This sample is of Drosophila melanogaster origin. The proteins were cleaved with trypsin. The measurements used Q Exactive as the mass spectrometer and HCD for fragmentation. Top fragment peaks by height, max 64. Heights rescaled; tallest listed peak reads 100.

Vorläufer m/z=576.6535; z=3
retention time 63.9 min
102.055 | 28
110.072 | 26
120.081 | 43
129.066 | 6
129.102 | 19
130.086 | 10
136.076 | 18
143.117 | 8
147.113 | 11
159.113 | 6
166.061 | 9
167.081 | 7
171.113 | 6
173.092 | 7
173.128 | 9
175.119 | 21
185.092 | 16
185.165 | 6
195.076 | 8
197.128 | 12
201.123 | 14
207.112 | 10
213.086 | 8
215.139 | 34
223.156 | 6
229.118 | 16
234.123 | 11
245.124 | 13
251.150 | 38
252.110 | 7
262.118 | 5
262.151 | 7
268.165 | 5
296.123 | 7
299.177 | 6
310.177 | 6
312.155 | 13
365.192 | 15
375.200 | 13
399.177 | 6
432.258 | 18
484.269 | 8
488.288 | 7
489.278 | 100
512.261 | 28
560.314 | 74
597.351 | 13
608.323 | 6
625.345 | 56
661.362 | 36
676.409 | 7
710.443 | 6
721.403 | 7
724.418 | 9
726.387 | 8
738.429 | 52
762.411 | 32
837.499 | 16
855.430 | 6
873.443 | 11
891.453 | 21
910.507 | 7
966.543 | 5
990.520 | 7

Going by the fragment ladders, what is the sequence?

The precursor appears at m/z 576.6535 with charge 3+; its neutral mass is 1726.939 Da.

With water plus a proton (19.018) as the starting point, the y ladder from the C-terminus reads:
y1 175.119: +156.101 = R
y2 262.151: +87.032 = S
y4 432.258: +170.107 = a gap, perhaps A + V, or G + L/I
y5 489.278: +57.020 = G
y6 560.314: +71.036 = A
y7 661.362: +101.048 = T
y8 762.411: +101.049 = T
y9 891.453: +129.042 = E
y10 990.520: +99.067 = V
Delta (MH+ - last y): 737.43 = a gap, left open

b ions in order from the N-terminus, measured from a proton (1.007):
b2 251.150: +250.143 = a gap, perhaps H + L/I
b3 365.192: +114.042 = N
b4 512.261: +147.069 = F
b5 625.345: +113.084 = L/I
b6 738.429: +113.084 = L/I
b7 837.499: +99.070 = V
b8 966.543: +129.044 = E

That gives <250.143>NFLLVETTAG<170.107>SR; these steps do not settle the rest. Leu and Ile weigh the same, so both are written L.

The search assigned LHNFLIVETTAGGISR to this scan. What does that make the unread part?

250.143: LH, 250.143 by calculation
170.107: GI, 170.106 by calculation
Whole peptide: calculated 1726.937 Da, measured 1726.939.

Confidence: confident
Peak identities: 175.119 y1 | 262.151 y2 | 432.258 y4 | 489.278 y5 | 560.314 y6 | 661.362 y7 | 762.411 y8 | 891.453 y9 | 990.520 y10 | 251.150 b2 | 365.192 b3 | 512.261 b4 | 625.345 b5 | 738.429 b6 | 837.499 b7 | 966.543 b8 | 245.124 y2-NH3 | 873.443 y9-H2O | 608.323 b5-NH3 | 721.403 b6-NH3 | 223.156 a2 | 484.269 a4 | 597.351 a5 | 129.066 AG internal | 143.117 GI-CO internal | 171.113 GI internal | 173.092 TA internal | 173.128 IS-CO internal | 201.123 IS internal | 229.118 VE internal | 234.123 NF-CO internal | 252.110 HN internal | 262.118 NF internal | 375.200 NFL internal | 399.177 HNF internal | 488.288 NFLI internal | 102.055 Imm-E | 110.072 Imm-H | 120.081 Imm-F